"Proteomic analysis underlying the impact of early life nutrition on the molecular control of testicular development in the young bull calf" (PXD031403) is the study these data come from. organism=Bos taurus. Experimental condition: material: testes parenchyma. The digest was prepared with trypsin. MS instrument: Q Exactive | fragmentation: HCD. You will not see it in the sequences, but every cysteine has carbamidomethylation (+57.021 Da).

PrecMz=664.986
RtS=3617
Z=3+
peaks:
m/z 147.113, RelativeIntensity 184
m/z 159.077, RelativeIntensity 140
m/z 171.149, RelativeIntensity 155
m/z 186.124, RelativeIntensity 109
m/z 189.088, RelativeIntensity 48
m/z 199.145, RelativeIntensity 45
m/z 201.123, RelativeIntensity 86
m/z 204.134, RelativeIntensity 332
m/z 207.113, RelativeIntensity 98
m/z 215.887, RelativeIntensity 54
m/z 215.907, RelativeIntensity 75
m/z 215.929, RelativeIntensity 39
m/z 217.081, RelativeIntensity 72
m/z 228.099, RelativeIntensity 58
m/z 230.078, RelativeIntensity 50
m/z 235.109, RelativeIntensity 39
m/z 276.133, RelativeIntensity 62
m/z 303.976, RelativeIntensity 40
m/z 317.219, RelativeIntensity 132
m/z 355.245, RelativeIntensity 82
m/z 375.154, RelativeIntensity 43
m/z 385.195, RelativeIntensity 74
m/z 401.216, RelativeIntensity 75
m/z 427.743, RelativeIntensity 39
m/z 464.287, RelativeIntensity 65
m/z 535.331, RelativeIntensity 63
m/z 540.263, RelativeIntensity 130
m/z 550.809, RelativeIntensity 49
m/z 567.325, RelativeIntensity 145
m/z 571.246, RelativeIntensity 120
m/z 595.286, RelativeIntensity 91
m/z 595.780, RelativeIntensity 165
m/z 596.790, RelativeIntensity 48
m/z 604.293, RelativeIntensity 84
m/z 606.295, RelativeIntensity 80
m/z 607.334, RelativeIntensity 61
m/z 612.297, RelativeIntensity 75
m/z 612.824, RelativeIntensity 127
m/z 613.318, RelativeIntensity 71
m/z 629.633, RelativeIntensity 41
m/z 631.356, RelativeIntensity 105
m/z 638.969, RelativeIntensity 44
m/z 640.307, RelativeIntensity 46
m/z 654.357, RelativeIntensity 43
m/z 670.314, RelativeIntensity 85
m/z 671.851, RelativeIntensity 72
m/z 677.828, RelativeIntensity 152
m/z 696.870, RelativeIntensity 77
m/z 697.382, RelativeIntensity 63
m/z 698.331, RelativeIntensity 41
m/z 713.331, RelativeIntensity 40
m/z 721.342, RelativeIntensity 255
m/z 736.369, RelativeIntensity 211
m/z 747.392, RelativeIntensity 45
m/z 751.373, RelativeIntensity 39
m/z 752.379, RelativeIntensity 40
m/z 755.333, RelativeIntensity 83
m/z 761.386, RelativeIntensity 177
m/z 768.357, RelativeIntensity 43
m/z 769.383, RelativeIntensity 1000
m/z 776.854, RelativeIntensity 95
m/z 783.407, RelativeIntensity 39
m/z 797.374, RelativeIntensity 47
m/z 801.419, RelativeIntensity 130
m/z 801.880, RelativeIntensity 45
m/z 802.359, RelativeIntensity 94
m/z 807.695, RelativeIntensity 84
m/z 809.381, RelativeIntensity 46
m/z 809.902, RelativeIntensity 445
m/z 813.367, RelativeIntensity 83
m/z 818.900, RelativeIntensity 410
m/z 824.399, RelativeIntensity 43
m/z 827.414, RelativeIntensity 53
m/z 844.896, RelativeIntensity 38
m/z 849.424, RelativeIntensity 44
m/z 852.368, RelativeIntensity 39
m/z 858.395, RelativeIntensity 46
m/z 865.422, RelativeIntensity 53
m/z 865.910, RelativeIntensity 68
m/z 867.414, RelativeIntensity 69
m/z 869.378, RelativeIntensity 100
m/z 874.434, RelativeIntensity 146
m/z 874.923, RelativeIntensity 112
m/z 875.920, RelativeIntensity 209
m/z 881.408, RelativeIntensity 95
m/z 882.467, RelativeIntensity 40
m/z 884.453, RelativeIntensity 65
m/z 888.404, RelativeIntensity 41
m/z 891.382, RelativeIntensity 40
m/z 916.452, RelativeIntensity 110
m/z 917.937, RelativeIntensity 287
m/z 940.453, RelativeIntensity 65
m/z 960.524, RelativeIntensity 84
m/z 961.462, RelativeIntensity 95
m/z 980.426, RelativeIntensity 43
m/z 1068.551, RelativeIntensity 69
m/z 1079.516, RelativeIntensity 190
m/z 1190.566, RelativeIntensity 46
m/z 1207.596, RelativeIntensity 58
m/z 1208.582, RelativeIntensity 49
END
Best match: ASSEFEENLHRFQEAAK
P(correct): 0.99
Mods: none | Theoretical neutral mass: 1991.9337 Da | Explained intensity: 20% | Cleavages seen: 9 of 16 | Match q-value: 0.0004 | Precursor neutral mass: 1991.936 Da | Stretches of unproven order: N8-A15
Ion assignments: 147.113 = y1 | 607.334 = y10(2+) | 671.851 = y11(2+) | 736.369 = y12(2+) | 809.902 = y13(2+) | 874.434 = y14(2+) | 917.937 = y15(2+) | 612.297 = y15(3+) | 961.462 = y16(2+) | 159.077 = b2 | 375.154 = b4 | 888.404 = b15(2+) | 201.123 = y2-NH3 | 865.422 = y14-H2O(2+) | 865.910 = y14-NH3(2+) | 228.099 = b3-H2O